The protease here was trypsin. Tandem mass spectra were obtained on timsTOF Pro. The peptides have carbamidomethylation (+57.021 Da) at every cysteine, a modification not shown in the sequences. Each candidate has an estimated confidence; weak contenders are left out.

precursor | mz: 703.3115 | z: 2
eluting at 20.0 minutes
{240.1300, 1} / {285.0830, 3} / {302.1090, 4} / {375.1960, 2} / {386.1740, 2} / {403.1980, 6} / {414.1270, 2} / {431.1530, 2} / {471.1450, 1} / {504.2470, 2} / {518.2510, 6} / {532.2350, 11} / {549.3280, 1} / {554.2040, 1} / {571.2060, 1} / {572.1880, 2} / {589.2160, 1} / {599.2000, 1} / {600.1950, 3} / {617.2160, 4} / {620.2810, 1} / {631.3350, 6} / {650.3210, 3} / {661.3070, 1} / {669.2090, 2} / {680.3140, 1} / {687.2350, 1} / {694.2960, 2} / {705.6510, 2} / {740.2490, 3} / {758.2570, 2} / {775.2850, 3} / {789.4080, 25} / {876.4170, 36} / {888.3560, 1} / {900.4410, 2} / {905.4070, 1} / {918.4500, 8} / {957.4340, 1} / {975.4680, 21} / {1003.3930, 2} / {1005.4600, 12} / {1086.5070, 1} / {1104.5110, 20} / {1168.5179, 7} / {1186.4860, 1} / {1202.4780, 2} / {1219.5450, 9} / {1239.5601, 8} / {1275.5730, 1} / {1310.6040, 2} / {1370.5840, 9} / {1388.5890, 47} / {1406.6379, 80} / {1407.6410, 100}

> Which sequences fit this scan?
WDEGESALDQAGK
Confidence in the match: very high
Lower-ranked matches: none close

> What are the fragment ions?
* 789.4080 = y8
* 975.4680 = y10
* 1104.5110 = y11
* 1219.5450 = y12
* 918.4500 = y9
* 631.3350 = y6
* 518.2510 = y5
* 302.1090 = b2
* 617.2160 = b5
* 775.2850 = b7
* 694.2960 = prec-H2O 2+
* 1202.4780 = b11
* 431.1530 = b3
* 900.4410 = y9-H2O
* 1003.3930 = b9
* 888.3560 = b8
* 599.2000 = b5-H2O
* 1086.5070 = y11-H2O